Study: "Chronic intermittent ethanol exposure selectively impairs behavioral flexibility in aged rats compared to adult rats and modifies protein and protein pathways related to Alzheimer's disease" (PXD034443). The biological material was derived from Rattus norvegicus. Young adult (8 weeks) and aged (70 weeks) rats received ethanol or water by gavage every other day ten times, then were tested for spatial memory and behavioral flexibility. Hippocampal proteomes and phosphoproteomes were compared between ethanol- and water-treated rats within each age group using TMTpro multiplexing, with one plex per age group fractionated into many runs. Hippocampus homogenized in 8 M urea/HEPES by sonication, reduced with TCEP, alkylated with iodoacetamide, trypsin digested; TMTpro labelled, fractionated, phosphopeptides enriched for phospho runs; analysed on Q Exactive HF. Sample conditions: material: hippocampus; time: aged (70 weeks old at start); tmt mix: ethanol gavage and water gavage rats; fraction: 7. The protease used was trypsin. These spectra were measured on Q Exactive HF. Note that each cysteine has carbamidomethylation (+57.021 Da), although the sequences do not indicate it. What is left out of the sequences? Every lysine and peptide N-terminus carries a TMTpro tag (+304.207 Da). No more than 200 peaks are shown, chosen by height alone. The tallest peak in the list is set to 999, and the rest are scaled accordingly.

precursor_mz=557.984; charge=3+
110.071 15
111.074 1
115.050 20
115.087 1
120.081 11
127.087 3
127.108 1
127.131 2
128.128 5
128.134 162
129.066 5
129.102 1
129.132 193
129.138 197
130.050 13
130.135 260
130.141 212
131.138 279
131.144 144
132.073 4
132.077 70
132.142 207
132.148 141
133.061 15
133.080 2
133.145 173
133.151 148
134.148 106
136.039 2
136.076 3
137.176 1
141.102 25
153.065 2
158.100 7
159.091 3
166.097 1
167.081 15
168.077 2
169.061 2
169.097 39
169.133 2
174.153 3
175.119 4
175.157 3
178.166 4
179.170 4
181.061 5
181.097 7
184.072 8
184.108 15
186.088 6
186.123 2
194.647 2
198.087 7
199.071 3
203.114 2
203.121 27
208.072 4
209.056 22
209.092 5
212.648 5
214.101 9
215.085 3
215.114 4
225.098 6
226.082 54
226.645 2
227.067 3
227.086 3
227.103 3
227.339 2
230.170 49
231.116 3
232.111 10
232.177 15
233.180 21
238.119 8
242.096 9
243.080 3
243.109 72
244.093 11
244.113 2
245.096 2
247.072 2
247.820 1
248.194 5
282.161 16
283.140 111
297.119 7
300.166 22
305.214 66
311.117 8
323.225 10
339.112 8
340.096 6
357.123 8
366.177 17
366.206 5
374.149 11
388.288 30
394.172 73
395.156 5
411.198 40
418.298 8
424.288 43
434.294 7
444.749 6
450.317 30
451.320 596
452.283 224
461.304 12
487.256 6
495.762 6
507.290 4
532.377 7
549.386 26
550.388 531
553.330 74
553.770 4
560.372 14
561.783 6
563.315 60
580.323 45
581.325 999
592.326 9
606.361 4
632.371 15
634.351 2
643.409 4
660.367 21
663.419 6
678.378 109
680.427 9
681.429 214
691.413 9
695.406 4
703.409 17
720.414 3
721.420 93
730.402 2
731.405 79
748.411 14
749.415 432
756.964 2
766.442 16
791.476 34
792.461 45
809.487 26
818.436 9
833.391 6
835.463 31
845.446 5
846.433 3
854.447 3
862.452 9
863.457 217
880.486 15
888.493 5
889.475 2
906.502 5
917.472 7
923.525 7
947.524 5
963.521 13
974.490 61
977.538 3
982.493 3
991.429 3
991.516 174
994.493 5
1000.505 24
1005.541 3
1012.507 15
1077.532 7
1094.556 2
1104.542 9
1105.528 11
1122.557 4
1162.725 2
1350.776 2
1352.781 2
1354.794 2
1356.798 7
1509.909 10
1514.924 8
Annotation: y1 at 451.320; y2 at 550.388; y3 at 681.429; y4 at 809.487; y5 at 923.525; b1 at 452.283; b2 at 581.325; b3 at 678.378; b4 at 749.415; b5 at 863.457; b6 at 991.516; b7 at 1122.557; y1-NH3 at 434.294; y2-H2O at 532.377; y3-H2O at 663.419; y4-H2O at 791.476; y4-NH3 at 792.461; y5-NH3 at 906.502; y6-NH3 at 977.538; b2-H2O at 563.315; b3-H2O at 660.367; b4-H2O at 731.405; b5-H2O at 845.446; b5-NH3 at 846.433; b6-NH3 at 974.490; b7-H2O at 1104.542; b7-NH3 at 1105.528; a1 at 424.288; a2 at 553.330; a4 at 721.420; a5 at 835.463; a6 at 963.521; a7 at 1094.556; internal PA-CO at 141.102; internal PA at 169.097; internal AN at 186.088; internal MV-CO at 203.121; internal EP-H2O at 209.092; internal NQ-CO at 215.114; internal EP at 227.103; internal MV at 231.116; internal NQ at 243.109; internal PAN at 283.140; internal NQM at 374.149; internal PANQ at 411.198; imm F at 120.081; cleaved tag at 305.214; reporter ion at 127.131; reporter ion at 128.128; reporter ion at 128.134; reporter ion at 129.132; reporter ion at 129.138; reporter ion at 130.135; reporter ion at 130.141; reporter ion at 131.138; reporter ion at 131.144; reporter ion at 132.142; reporter ion at 132.148; reporter ion at 133.145; reporter ion at 133.151; reporter ion at 134.148; internal NQ iso1 at 244.113
Suggested sequence: FEPANQMVK - 99%
Modifications: only the fixed ones
Elemental formula: C63[13C]14H124N14[15N]4O20S
Calculated mass: 1670.9311 Da
Explained intensity: 85%